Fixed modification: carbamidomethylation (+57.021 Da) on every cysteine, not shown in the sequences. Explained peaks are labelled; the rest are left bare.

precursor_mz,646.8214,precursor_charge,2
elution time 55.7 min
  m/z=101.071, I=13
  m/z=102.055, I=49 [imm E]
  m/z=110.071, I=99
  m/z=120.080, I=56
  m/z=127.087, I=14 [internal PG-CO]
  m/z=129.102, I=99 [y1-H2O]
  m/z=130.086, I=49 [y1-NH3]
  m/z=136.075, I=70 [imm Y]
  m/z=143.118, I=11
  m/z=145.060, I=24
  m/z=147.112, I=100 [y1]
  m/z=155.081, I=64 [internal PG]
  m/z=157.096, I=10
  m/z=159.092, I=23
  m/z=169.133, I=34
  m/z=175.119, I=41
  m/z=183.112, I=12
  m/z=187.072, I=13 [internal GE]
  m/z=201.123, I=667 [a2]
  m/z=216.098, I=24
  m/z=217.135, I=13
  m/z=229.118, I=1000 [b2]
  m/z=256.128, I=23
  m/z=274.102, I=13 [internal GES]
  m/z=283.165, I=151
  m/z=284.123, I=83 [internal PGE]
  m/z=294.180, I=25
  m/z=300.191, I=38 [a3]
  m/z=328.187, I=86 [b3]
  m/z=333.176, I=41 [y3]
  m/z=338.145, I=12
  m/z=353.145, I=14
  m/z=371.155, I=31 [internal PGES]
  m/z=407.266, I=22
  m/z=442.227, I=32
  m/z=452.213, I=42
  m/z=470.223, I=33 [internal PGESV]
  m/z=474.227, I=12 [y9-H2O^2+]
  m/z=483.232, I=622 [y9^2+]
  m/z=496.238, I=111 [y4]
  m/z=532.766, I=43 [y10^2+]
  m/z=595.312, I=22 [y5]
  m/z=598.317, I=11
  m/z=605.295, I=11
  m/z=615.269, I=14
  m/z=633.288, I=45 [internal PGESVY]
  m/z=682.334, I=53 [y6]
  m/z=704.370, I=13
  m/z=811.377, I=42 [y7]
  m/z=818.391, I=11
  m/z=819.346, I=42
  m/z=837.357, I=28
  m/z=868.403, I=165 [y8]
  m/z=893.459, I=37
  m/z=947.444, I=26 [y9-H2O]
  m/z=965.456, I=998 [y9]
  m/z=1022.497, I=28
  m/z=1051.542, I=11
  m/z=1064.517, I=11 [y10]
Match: N(+0.98)LVPGESVYGEK
Assignment confidence: firm
PTMs: deamidation on N1
Chemical formula: C57H89N13O21
Monoisotopic mass: 1291.6296 Da
Mass error: -1.0 ppm
From protein: rRNA 2'-O-methyltransferase fibrillarin (FBL, P22087)
Residues: 110-121
Precursor neutral mass: 1291.628 Da
Stretches of unproven order: N1-L2, G10-E11

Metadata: The sample is from Homo sapiens. Protein digestion was performed with trypsin. Dissociation method: HCD.